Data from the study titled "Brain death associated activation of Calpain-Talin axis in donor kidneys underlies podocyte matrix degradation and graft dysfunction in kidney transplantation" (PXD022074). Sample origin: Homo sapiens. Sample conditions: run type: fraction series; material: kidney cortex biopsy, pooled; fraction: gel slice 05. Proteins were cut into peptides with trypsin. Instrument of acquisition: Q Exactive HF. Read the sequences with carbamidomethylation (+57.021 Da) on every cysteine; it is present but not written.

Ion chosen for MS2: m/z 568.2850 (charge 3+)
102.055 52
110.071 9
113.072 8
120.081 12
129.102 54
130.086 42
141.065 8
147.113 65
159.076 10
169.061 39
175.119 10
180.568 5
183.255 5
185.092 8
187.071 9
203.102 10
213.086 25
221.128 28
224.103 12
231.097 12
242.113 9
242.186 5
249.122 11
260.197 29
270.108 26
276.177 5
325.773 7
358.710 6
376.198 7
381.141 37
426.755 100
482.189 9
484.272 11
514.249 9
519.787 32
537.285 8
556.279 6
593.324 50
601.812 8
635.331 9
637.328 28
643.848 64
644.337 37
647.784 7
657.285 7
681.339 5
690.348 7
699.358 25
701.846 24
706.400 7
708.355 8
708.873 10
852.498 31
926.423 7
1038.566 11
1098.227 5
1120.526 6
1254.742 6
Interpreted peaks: 147.113 = y1 +K | 260.197 = y2 +L | 852.498 = y7 | 426.755 = y7^2 | 484.272 = y8^2 +D | 1038.566 = y9 +A | 519.787 = y9^2 | 593.324 = y10^2 +F | 643.848 = y11^2 +T | 708.355 = y12^2 +E | 187.071 = b2 +EG | 129.102 = y1-H2O | 130.086 = y1-NH3 | 242.186 = y2-H2O | 635.331 = y11-NH3^2 | 699.358 = y12-H2O^2 | 169.061 = b2-H2O | 270.108 = b3-H2O | 657.285 = b12-NH3^2 | 102.055 = a1 | 159.076 = a2 | 203.102 = TE-CO internal | 213.086 = TE-H2O internal | 221.128 = TF-CO internal | 231.097 = TE internal | 249.122 = TF internal | 110.071 = imm. H | 120.081 = imm. F
Candidate: EGTETFADHREGILK
ID confidence: 99%
Runners-up: -
Modifications: none; Chemical formula: C73H115N21O26; Error: +0.6 ppm; Explained intensity: 71%; Backbone bonds with an ion: 9 of 14; Measured neutral mass: 1701.833 Da; Order not fixed by the main ion series: E1-G2, H9-I13